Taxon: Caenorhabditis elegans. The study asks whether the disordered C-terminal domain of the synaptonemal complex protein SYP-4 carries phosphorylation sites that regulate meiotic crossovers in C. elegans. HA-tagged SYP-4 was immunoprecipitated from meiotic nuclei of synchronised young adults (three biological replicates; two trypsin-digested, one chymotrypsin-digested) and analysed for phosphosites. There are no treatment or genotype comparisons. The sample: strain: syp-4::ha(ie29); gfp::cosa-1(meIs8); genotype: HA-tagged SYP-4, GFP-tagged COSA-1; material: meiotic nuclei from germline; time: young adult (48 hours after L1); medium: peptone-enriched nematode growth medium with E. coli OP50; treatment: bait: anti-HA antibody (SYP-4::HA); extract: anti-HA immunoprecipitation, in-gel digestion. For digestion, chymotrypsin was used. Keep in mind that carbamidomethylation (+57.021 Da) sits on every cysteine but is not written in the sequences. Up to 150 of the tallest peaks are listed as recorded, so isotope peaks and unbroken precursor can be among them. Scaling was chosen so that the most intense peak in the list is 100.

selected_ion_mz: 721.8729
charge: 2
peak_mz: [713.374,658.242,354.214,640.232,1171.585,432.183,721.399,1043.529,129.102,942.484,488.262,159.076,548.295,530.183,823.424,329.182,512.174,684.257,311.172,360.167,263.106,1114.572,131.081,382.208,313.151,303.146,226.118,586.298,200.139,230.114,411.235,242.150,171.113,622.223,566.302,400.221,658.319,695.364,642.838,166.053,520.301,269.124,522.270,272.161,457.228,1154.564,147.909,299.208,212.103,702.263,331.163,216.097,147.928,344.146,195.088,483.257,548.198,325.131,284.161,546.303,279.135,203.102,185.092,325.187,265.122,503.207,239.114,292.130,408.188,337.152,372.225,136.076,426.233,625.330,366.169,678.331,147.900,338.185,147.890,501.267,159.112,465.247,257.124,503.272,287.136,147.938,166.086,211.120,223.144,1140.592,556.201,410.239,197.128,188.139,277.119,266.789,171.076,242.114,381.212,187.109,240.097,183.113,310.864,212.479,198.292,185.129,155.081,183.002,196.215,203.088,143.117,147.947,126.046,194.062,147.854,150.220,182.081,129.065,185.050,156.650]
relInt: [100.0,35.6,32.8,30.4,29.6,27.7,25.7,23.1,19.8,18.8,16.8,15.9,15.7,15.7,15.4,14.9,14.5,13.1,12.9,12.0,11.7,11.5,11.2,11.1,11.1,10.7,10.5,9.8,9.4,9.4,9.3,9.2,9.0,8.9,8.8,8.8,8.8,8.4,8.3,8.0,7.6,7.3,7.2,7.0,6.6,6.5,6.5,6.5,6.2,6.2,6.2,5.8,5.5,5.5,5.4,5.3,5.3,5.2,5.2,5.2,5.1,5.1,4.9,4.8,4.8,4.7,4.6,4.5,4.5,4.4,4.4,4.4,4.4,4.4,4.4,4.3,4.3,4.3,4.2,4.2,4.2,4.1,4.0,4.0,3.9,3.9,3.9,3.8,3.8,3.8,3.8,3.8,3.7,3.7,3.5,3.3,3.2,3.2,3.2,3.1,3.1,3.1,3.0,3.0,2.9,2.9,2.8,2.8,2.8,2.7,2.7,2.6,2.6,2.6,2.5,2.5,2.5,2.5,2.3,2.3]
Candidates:
#1 SALGATTQPQKGHF 99%
Formula: C63H99N19O20 | Error: -0.1 ppm | Explained intensity: 45% | Backbone bonds with an ion: 10 of 13 | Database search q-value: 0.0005 | Source protein: NADH dehydrogenase [ubiquinone] 1 alpha subcomplex subunit 9, mitochondrial (nduf-9, Q9N3H3) | Location: 174-187 | Stretches of unproven order: S1-A2, T7-Q8, P9-Q10
Interpreted peaks: 166.086 [y1 +F] | 303.146 [y2 +H] | 360.167 [y3 +G] | 488.262 [y4 +K] | 713.374 [y6 +PQ] | 942.484 [y8 +TQ] | 1043.529 [y9 +T] | 522.270 [y9(2+)] | 1114.572 [y10 +A] | 1171.585 [y11 +G] | 586.298 [y11(2+)] | 642.838 [y12(2+) +L] | 159.076 [b2 +SA] | 272.161 [b3 +L] | 329.182 [b4 +G] | 400.221 [b5 +A] | 501.267 [b6 +T] | 1140.592 [b12] | 1154.564 [y11-17] | 311.172 [b4-18] | 382.208 [b5-18] | 483.257 [b6-18] | 131.081 [a2] | 372.225 [a5] | 212.103 [int GAT-18] | 230.114 [int GAT] | 242.150 [int ALG] | 313.151 [int TTQ-18] | 331.163 [int TTQ] | 354.214 [int PQK] | 411.235 [int PQKG] | 548.295 [int PQKGH]